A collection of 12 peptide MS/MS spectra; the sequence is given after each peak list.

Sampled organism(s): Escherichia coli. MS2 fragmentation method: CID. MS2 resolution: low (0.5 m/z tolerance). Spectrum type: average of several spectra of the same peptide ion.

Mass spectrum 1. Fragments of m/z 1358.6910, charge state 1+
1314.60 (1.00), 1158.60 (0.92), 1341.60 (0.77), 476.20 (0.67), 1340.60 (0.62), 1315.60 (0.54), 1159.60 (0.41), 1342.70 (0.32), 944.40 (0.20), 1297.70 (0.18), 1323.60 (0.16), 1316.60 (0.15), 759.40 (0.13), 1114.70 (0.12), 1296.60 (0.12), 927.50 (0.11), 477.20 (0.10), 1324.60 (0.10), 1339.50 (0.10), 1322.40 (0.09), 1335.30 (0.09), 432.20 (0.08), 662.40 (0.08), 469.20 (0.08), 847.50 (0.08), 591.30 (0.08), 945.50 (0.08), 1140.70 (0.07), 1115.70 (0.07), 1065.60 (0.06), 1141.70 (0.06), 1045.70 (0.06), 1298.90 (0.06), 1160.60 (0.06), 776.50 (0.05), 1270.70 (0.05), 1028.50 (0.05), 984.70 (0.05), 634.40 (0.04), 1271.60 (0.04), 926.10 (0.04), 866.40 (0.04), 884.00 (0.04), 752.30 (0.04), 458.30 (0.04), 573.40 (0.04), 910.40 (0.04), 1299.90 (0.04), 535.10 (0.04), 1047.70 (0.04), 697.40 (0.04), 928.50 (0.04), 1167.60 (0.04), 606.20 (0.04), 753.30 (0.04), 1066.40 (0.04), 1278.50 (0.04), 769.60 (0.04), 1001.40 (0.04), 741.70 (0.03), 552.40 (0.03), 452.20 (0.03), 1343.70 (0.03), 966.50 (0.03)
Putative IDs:
1. AEITPANADTVTR - secure
Fragment ions: 476.20: y4 | 944.40: y9 | 1158.60: y11 | 759.40: y7-17 | 927.50: y9-17 | 1340.60: precursor-18 | 1341.60: precursor-17 | 477.20: y4+i | 928.50: y9-17+i | 945.50: y9+i | 1159.60: y11+i

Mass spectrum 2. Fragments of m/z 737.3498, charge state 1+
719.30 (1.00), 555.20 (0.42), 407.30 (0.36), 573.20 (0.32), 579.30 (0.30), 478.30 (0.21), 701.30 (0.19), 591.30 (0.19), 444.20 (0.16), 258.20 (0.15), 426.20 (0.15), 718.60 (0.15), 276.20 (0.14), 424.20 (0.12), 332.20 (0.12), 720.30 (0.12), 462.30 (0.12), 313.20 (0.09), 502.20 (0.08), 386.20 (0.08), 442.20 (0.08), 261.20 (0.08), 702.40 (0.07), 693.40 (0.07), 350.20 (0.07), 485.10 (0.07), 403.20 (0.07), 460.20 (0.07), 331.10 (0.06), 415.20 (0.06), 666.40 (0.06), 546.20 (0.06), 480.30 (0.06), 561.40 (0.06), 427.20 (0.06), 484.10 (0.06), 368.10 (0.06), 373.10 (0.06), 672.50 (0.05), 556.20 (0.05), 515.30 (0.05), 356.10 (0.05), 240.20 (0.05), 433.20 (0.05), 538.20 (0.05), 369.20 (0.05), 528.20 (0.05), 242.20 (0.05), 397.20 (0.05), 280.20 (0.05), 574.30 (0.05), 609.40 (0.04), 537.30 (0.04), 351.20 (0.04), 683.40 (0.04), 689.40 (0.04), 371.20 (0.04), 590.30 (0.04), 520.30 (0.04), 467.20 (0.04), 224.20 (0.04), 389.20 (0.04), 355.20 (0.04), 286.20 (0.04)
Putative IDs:
1. ASTAMEK - secure
Fragment ions: 276.20: y2 | 407.30: y3 | 478.30: y4 | 579.30: y5 | 462.30: b5 | 591.30: b6 | 258.20: y2-18 | 313.20: b4-18 | 444.20: b5-18 | 573.20: b6-18 | 719.30: precursor-18 | 574.30: b6-18+i

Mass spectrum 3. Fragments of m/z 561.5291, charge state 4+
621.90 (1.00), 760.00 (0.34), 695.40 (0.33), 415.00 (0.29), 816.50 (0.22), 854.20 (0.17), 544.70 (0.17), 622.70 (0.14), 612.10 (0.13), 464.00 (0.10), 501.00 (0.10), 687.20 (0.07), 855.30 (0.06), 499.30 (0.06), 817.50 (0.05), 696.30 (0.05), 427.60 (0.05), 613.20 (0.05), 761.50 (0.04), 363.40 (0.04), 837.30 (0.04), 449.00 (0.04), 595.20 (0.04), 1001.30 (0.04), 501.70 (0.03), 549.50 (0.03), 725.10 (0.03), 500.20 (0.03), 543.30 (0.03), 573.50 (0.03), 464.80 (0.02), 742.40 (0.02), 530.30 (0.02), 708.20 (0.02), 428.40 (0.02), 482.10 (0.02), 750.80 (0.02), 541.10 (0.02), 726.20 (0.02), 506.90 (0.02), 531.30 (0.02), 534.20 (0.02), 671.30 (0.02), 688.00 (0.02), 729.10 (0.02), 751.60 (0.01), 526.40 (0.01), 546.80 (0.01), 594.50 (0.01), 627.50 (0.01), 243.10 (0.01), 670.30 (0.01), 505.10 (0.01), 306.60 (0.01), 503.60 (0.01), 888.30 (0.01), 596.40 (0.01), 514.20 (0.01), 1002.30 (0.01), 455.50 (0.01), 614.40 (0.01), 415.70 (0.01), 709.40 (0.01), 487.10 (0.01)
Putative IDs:
1. ALENALLEFPGC[Carbamidomethyl]AMVISHDR - secure
Fragment ions: 621.90: y11(2+) | 415.00: y11(3+) | 695.40: y12(2+) | 464.00: y12(3+) | 760.00: y13(2+) | 816.50: y14(2+) | 612.10: b6 | 725.10: b7 | 854.20: b8 | 1001.30: b9 | 482.10: b5-17 | 595.20: b6-17 | 837.30: b8-17 | 501.00: y13-18(3+) or b9(2+) | 544.70: y9(2+) or y14(3+) | 613.20: b6+i | 855.30: b8+i | 1002.30: b9+i

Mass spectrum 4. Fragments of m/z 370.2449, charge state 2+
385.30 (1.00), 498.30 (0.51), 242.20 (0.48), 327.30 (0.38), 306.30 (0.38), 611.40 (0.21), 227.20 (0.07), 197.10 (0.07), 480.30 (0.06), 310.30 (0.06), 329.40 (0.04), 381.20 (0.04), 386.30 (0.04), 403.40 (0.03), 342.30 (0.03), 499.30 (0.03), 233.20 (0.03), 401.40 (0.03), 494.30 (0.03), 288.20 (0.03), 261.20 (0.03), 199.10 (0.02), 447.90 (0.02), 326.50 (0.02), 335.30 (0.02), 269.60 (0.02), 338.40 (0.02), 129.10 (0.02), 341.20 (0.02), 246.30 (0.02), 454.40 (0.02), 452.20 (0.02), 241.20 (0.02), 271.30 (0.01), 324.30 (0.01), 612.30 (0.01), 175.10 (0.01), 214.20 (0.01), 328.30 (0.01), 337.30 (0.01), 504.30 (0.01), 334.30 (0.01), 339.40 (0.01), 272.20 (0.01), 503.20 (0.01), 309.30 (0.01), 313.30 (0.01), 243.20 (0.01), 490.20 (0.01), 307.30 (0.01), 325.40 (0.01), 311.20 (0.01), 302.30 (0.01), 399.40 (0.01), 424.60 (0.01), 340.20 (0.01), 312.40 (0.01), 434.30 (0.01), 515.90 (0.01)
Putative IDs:
1. GALLPLR - secure
Fragment ions: 288.20: y2 | 385.30: y3 | 498.30: y4 | 611.40: y5 | 306.30: y5(2+) | 242.20: b3 | 480.30: y4-18 | 386.30: y3+i | 499.30: y4+i | 612.30: y5+i

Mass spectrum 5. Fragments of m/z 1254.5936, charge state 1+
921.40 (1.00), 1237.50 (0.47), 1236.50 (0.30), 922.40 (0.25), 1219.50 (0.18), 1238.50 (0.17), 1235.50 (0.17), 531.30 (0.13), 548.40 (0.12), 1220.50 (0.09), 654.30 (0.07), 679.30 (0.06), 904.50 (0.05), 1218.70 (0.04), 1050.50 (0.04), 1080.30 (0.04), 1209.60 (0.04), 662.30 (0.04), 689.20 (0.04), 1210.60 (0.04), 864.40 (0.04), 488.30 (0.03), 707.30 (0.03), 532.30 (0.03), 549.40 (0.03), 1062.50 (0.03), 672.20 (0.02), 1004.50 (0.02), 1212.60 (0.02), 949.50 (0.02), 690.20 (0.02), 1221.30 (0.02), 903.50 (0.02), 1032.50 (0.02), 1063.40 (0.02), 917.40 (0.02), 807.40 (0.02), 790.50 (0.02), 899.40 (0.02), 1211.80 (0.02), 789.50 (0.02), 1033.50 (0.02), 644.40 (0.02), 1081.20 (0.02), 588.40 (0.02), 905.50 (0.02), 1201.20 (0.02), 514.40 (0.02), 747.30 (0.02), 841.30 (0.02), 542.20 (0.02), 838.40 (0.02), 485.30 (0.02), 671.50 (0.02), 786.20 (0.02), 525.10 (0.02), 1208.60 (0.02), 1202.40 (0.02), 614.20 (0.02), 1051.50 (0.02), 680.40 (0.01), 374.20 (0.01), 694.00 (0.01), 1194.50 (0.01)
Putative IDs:
1. GFEGGQMPLYR - secure
Fragment ions: 548.40: y4 | 864.40: y7 | 921.40: y8 | 1050.50: y9 | 917.40: b9 | 531.30: y4-17 | 689.20: b7-18 | 1062.50: b10-18 | 1236.50: precursor-18 | 1237.50: precursor-17 | 532.30: y4-17+i | 549.40: y4+i | 922.40: y8+i | 1051.50: y9+i | 1063.40: b10-18+i

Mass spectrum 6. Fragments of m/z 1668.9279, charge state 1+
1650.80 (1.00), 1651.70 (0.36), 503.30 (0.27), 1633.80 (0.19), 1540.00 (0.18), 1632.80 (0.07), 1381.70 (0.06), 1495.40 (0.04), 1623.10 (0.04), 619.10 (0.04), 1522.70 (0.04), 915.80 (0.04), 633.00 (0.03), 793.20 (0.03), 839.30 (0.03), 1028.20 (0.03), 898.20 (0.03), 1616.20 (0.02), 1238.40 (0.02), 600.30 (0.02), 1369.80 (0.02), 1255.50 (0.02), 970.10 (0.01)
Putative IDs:
1. EAVNQVIALLDSGALR - probable
Fragment ions: 503.30: y5 | 1369.80: y13 | 1540.00: y15 | 1381.70: b14 | 1650.80: precursor-18

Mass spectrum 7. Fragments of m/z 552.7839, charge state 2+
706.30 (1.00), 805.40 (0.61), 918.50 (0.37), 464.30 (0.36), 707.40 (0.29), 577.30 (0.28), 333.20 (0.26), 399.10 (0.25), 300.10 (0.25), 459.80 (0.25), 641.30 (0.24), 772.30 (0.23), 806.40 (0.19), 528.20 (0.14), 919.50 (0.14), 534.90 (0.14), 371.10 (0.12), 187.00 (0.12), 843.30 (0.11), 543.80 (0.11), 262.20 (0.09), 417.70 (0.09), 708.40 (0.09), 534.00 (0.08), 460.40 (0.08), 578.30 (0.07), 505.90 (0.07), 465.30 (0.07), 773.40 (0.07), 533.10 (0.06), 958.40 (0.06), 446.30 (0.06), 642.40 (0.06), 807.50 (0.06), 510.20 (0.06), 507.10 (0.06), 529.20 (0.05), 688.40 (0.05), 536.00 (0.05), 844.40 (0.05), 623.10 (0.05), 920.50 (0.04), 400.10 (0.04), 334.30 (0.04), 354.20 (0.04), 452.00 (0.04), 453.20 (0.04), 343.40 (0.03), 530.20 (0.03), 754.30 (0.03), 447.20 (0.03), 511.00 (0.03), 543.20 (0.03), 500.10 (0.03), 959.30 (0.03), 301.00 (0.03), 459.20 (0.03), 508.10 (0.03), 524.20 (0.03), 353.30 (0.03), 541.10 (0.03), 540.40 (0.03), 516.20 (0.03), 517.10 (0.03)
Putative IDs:
1. GELVELMADK - secure
Fragment ions: 262.20: y2 | 333.20: y3 | 464.30: y4 | 577.30: y5 | 706.30: y6 | 805.40: y7 | 918.50: y8 | 459.80: y8(2+) | 524.20: y9(2+) | 187.00: b2 | 300.10: b3 | 399.10: b4 | 528.20: b5 | 641.30: b6 | 772.30: b7 | 843.30: b8 | 958.40: b9 | 510.20: b5-18 | 754.30: b7-18 | 371.10: a4 | 543.80: precursor-18(2+) | 400.10: b4+i | 465.30: y4+i | 529.20: b5+i | 578.30: y5+i | 642.40: b6+i | 707.40: y6+i | 773.40: b7+i | 806.40: y7+i | 844.40: b8+i | 919.50: y8+i | 959.30: b9+i

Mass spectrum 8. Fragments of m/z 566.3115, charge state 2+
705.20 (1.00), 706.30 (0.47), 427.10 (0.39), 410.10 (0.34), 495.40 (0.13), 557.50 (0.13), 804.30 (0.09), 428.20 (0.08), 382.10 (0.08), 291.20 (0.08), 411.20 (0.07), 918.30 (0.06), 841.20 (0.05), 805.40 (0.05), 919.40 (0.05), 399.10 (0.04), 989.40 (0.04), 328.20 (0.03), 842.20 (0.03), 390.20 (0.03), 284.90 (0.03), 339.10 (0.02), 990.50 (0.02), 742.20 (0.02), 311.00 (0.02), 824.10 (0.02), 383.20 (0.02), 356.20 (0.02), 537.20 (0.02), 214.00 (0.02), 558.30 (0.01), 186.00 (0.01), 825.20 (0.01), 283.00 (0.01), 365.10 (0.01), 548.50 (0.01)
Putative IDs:
1. AAANVPAFVSGK - secure
Fragment ions: 291.20: y3 | 390.20: y4 | 537.20: y5 | 705.20: y7 | 804.30: y8 | 918.30: y9 | 989.40: y10 | 495.40: y10(2+) | 328.20: b4 | 427.10: b5 | 841.20: b9 | 410.10: b5-17 | 399.10: a5 | 557.50: precursor-18(2+) | 411.20: b5-17+i | 428.20: b5+i | 706.30: y7+i | 805.40: y8+i | 842.20: b9+i | 990.50: y10+i

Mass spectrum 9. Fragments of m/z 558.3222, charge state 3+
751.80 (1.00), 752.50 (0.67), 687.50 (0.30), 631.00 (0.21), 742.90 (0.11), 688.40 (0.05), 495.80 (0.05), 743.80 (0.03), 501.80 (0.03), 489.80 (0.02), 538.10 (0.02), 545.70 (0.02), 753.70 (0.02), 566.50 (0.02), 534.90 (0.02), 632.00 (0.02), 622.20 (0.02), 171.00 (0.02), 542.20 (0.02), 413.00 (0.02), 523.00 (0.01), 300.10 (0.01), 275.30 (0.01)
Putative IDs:
1. AVELESPFILLADKK - secure
Fragment ions: 631.00: y11(2+) | 751.80: y13(2+) | 501.80: y13(3+) | 742.90: y13-18(2+) | 687.50: y6 or y12(2+)

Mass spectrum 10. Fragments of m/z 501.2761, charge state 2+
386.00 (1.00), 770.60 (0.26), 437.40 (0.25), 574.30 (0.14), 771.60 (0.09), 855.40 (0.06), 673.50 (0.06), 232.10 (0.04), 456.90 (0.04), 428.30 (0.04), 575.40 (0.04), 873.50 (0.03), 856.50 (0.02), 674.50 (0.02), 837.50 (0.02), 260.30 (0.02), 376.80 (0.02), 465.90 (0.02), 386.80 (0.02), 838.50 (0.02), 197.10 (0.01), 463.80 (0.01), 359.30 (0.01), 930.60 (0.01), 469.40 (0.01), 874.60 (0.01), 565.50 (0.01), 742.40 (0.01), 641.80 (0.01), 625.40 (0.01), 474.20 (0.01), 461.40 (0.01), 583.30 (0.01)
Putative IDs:
1. AGCPVSQVLK - secure
Fragment ions: 359.30: y3 | 574.30: y5 | 673.50: y6 | 770.60: y7 | 386.00: y7(2+) | 873.50: y8 | 437.40: y8(2+) | 232.10: b3 | 428.30: b5 | 742.40: b8 | 855.40: b9 | 456.90: y9-18(2+) | 575.40: y5+i | 674.50: y6+i | 771.60: y7+i | 874.60: y8+i

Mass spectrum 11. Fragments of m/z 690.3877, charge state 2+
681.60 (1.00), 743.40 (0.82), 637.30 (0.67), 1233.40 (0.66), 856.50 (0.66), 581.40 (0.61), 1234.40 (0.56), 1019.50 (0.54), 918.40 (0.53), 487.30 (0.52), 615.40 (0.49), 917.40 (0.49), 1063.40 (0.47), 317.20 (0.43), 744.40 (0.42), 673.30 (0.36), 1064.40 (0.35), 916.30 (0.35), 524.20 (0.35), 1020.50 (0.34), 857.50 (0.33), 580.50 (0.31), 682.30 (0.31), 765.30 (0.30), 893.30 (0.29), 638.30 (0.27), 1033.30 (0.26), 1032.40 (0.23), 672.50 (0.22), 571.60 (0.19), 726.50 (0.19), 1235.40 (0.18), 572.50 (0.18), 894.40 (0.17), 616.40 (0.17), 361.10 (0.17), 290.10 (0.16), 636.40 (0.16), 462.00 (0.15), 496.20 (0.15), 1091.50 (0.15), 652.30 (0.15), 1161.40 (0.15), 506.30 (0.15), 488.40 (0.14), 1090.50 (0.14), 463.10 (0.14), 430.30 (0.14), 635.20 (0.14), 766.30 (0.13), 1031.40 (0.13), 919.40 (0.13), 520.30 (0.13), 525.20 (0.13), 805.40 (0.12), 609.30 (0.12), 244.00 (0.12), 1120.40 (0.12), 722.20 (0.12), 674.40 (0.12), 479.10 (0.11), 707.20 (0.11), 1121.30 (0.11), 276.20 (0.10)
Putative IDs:
1. AFAAYLQQGLGLK - secure
Fragment ions: 317.20: y3 | 430.30: y4 | 487.30: y5 | 615.40: y6 | 743.40: y7 | 856.50: y8 | 1019.50: y9 | 1090.50: y10 | 581.40: y11(2+) | 290.10: b3 | 361.10: b4 | 524.20: b5 | 637.30: b6 | 765.30: b7 | 893.30: b8 | 1063.40: b10 | 1120.40: b11 | 496.20: a5 | 609.30: a6 | 681.60: precursor-18(2+) | 682.30: precursor-17(2+) | 488.40: y5+i | 525.20: b5+i | 616.40: y6+i | 638.30: b6+i | 744.40: y7+i | 766.30: b7+i | 857.50: y8+i | 894.40: b8+i | 1020.50: y9+i | 1064.40: b10+i

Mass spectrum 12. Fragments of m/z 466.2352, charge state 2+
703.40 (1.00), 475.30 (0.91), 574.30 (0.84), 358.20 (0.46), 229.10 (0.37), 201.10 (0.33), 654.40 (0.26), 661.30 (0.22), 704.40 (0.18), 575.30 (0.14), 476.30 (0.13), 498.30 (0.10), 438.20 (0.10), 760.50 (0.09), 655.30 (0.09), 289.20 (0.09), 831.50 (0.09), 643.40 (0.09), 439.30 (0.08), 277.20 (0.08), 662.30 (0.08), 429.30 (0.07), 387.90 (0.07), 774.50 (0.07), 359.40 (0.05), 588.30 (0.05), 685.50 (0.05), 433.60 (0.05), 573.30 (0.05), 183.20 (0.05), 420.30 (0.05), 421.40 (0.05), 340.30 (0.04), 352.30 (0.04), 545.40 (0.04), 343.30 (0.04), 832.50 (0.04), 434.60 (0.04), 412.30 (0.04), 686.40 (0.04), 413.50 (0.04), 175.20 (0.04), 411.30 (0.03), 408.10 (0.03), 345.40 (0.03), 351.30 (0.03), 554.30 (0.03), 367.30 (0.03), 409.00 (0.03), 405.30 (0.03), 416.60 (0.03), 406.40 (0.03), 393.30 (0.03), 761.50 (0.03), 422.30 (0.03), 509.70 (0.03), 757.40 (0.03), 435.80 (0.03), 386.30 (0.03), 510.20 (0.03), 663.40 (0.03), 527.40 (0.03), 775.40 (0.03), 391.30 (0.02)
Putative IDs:
1. DLEVWNR - secure
Fragment ions: 175.20: y1 | 289.20: y2 | 475.30: y3 | 574.30: y4 | 703.40: y5 | 229.10: b2 | 358.20: b3 | 643.40: b5 | 757.40: b6 | 201.10: a2 | 429.30: a4 | 359.40: b3+i | 476.30: y3+i | 575.30: y4+i | 704.40: y5+i